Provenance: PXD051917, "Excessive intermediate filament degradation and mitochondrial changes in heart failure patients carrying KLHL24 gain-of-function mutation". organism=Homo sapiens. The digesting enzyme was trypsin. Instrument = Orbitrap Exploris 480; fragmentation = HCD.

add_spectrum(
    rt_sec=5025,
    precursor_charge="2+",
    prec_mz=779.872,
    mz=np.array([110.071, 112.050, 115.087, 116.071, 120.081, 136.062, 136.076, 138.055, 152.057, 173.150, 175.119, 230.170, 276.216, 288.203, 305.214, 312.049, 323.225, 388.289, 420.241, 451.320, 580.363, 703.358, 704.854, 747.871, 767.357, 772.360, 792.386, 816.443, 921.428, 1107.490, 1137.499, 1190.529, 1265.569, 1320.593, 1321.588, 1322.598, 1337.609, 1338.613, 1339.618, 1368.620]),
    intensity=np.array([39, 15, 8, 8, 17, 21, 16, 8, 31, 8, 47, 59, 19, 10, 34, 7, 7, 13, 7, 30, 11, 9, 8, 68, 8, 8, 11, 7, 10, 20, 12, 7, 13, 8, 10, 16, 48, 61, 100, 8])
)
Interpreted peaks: y1 = 175.119, y2 = 288.203, y6 = 792.386, y7 = 921.428, y9 = 1107.490, b4 = 767.357, b4-CH4SO = 703.358, b5-CH4SO = 816.443, parent-CH4SO++ = 747.871, tag ion = 305.214
Candidate sequences: {"(tmtpro)-M(ox)GEEIC(cam)AC(cam)IR": "90%"}
Mods: a TMTpro tag on the N-terminus, oxidation on M1, carbamidomethylation on C6 and carbamidomethylation on C8
Formula: C56[13C]7H108N16[15N]2O21S3
Calculated monoisotopic mass: 1557.7274 Da
Backbone bonds with an ion: 5 of 9
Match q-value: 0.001
From protein: Medium-chain acyl-CoA ligase ACSF2, mitochondrial (ACSF2, Q96CM8)
Protein positions: 548-557
Neutral mass: 1557.729 Da
Order taken from the database: G2-E3, I5-C8